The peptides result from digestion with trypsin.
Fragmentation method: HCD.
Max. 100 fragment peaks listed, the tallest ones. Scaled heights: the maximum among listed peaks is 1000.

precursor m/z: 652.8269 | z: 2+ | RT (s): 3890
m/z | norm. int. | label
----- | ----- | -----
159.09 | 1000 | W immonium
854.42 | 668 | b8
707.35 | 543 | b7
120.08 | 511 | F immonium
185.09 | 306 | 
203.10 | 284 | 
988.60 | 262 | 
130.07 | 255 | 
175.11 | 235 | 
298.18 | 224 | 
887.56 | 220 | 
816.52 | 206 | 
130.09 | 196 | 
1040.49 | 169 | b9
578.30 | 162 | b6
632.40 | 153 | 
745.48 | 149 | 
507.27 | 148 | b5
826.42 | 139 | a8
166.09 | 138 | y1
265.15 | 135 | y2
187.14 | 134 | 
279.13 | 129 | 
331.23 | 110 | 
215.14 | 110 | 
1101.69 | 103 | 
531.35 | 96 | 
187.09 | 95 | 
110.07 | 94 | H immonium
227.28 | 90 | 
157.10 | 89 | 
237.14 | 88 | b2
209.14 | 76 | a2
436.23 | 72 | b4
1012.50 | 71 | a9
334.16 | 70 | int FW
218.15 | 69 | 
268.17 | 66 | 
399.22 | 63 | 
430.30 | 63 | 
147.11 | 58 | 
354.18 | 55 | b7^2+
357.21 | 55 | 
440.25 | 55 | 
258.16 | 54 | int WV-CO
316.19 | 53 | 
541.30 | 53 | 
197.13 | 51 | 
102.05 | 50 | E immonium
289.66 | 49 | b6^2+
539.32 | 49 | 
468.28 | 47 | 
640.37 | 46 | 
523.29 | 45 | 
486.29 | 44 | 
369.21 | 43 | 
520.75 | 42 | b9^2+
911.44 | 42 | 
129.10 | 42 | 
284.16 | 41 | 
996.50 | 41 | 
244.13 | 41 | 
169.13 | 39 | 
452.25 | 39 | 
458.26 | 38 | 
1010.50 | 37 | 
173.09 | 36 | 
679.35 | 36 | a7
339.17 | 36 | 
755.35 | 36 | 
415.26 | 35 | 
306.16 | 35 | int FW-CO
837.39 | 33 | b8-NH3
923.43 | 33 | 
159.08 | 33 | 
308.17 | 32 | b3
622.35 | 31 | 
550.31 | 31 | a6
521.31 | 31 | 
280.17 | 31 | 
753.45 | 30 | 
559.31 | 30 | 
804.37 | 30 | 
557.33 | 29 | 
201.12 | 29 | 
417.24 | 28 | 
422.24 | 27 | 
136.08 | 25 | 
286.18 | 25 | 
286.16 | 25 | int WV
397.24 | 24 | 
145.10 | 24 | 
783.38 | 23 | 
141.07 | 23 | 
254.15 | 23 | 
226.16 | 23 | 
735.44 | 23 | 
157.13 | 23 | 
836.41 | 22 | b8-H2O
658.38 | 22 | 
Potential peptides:
1) HVAQAAEFWVF (almost certain)
PTMs: none
Formula: C64H85N15O15
Theoretical neutral mass: 1303.6350 Da
Explained intensity: 46%
Backbone bonds with an ion: 9 of 10
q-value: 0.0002
Precursor neutral mass: 1303.639 Da
Termini: one end was not made by the enzyme